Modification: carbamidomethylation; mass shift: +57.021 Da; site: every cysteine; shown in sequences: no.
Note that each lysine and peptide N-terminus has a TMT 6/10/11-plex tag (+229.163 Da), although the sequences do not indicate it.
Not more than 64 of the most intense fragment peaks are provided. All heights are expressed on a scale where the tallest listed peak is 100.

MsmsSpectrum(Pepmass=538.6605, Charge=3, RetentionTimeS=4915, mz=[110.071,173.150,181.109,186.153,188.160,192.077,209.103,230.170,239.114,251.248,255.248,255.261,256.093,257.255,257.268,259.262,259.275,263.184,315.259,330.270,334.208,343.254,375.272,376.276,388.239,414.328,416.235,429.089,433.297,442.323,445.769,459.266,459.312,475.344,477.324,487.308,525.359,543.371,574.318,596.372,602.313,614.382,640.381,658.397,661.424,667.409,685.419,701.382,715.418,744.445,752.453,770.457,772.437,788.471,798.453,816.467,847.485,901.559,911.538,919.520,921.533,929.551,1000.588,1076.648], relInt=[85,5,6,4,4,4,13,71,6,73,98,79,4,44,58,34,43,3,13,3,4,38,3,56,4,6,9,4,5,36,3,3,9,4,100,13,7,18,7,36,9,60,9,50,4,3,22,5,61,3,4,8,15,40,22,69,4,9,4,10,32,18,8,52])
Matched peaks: 376.276 y1, 477.324 y2, 614.382 y3, 685.419 y4, 343.254 b1, 442.323 b2, 543.371 b3, 658.397 b4, 715.418 b5, 816.467 b6, 929.551 b7, 1000.588 b8, 459.312 y2-H2O, 596.372 y3-H2O, 667.409 y4-H2O, 334.208 y4-H2O^2, 525.359 b3-H2O, 640.381 b4-H2O, 798.453 b6-H2O, 911.538 b7-H2O, 315.259 a1, 414.328 a2, 788.471 a6, 901.559 a7, 181.109 int(AH-CO), 209.103 int(AH), 239.114 int(HT), 110.071 imm. H, 230.170 intact tag
Proposed sequence: LVTN(deam)GTLAHTK 0.99
Precursor mass error: +2.6 ppm; Bond coverage: 10 of 10; Neutral mass: 1612.960 Da; Stretches of unproven order: none

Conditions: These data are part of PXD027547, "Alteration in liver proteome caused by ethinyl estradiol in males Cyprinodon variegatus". The sample was prepared from Cyprinodon variegatus. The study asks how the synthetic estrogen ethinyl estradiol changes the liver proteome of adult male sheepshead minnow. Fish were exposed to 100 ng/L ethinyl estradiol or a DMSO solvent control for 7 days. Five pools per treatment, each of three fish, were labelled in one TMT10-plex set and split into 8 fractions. Conditions of this sample: run type: fraction series; material: liver; sex: male; TMT mix: 5 ethinyl estradiol 100 ng/L pools and 5 solvent control (DMSO) pools; time: 7 days exposure. Proteolytic enzyme: trypsin. The instrument in this experiment was LTQ Orbitrap Elite.